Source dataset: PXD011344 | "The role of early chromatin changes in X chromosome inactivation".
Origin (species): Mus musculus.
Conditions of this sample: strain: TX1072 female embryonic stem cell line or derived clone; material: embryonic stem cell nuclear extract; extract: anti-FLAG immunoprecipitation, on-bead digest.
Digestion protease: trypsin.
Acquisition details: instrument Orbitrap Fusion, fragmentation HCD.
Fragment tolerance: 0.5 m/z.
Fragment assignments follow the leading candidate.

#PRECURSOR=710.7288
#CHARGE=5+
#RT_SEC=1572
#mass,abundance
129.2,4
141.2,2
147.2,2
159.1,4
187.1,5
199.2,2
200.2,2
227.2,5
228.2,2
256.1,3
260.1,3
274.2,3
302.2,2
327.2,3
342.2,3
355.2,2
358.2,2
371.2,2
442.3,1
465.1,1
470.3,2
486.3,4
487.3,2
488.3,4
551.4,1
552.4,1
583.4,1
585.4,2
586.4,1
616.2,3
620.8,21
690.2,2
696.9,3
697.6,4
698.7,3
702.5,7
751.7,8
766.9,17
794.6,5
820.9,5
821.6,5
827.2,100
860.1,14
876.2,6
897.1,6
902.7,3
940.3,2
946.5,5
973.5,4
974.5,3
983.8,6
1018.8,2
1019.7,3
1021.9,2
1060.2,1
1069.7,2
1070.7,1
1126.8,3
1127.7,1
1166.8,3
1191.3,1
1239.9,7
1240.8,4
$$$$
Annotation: 147.2 y(1) +K, 696.9 y(12)++, 876.2 y(16)++, 1126.8 y(21)++, 1239.9 y(23)++ +PE, 860.1 y(24)+++ +V, 187.1 b(2) +AD, 274.2 b(3) +S, 488.3 b(5) +VD, 585.4 b(6) +P, 973.5 b(9) +EMQ, 129.2 y(1)-H2O, 256.1 b(3)-H2O, 355.2 b(4)-H2O, 159.1 a(2), 586.4 b(6) M+1, 974.5 b(9) M+1
Shortlist:
* ADSVDPEMQVPENTASKGEGDAKERDLESTSEK, high
PTMs: none
Mass error: +0.4 ppm
Explained intensity: 21%
Backbone bonds with an ion: 10 of 32
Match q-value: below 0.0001
Order not shown by the fragments: A1-D2, V4-D5, E7-Q9, P11-E12, N13-K17, G18-D21, A22-E32